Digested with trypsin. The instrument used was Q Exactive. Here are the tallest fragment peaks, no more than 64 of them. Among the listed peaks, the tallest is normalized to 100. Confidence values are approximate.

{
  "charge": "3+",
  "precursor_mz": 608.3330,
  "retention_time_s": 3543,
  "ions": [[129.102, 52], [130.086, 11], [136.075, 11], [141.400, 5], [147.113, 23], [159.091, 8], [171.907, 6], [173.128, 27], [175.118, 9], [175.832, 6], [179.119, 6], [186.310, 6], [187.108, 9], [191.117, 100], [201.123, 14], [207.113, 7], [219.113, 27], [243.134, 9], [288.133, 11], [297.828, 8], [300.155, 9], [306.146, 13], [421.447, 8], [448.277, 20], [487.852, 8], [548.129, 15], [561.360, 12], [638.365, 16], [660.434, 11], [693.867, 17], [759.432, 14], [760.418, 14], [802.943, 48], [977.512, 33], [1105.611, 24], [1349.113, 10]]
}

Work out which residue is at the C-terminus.
Lysine, symbol K.

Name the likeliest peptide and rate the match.
AFSLEGLKSDDVLSTIK, probability 0.99

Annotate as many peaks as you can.
129.102	y1-18
130.086	y1-17
147.113	y1
173.128	internal SL-28
191.117	a2
201.123	internal SL
219.113	b2
243.134	internal LE
288.133	b3-18
300.155	internal LEG
306.146	b3
448.277	y4
561.360	y5
638.365	y12^2+
660.434	y6
693.867	y13-18^2+
759.432	y14^2+
802.943	y15^2+
977.512	y9
1105.611	y10

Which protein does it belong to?
NADH dehydrogenase [ubiquinone] 1 alpha subcomplex subunit 2 (LOC103518365, A0A1S3DHA7), residues 69 to 85 (shared; other genes: 1).